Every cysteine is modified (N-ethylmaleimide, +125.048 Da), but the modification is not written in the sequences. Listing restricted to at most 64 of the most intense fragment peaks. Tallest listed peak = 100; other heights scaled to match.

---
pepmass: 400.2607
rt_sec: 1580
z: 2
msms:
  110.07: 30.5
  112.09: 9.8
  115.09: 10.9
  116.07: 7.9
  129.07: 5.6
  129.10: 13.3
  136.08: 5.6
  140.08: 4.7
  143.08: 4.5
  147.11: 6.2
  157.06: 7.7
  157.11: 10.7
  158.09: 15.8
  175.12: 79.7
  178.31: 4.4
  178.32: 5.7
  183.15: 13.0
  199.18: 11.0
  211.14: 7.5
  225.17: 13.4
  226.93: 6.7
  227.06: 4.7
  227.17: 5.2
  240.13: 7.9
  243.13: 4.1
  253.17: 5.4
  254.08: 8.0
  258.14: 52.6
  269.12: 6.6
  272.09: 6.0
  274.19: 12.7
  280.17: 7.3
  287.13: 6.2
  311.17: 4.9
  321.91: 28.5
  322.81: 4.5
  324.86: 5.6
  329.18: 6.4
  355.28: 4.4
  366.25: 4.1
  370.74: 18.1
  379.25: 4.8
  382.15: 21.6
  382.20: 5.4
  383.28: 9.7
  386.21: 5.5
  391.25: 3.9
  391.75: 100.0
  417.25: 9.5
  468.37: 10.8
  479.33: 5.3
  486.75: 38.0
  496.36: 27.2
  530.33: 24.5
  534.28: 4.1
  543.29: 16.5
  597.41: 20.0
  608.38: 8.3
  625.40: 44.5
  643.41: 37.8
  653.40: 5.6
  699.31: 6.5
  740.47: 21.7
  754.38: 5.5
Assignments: -
Best candidate: no reliable match

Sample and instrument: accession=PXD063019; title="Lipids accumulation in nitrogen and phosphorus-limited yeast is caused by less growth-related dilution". Species in the dataset: Yarrowia lipolytica and Rhodotorula toruloides. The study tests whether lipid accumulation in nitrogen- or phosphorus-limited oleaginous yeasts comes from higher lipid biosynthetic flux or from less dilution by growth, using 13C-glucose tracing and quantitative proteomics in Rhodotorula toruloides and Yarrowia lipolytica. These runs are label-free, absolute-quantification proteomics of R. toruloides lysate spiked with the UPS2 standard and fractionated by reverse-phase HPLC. The sample: strain: IFO0880; material: cells; method: label-free data-dependent acquisition, Orbitrap Fusion Lumos. Proteins were proteolysed with trypsin. Precursor fragmentation: HCD.